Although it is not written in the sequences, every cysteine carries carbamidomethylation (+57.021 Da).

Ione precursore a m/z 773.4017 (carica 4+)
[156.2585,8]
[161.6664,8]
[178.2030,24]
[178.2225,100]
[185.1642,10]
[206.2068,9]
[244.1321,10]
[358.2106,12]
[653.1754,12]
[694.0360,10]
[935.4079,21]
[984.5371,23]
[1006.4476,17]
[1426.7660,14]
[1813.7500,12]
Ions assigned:
- 185.16: a2
- 358.21: int. PLF
- 935.41: y8
- 1006.45: y9
- 1426.77: b12
Best match: VLELDSVK(+114.04)SEIVPLFTSLASDEQDSVR
Match confidence: possible, 60%
Could also be: n/a

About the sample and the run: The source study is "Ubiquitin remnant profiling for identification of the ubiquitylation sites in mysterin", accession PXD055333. In terms of species, the sample is from Homo sapiens. Conditions of this sample: strain: HEK293T; material: cells; genotype: mysterin RING finger mutant (H4014N) overexpression; extract: K-ε-GG ubiquitin remnant peptide enrichment. The proteins had been digested by trypsin. How were the spectra acquired? On Orbitrap Fusion Lumos, using HCD.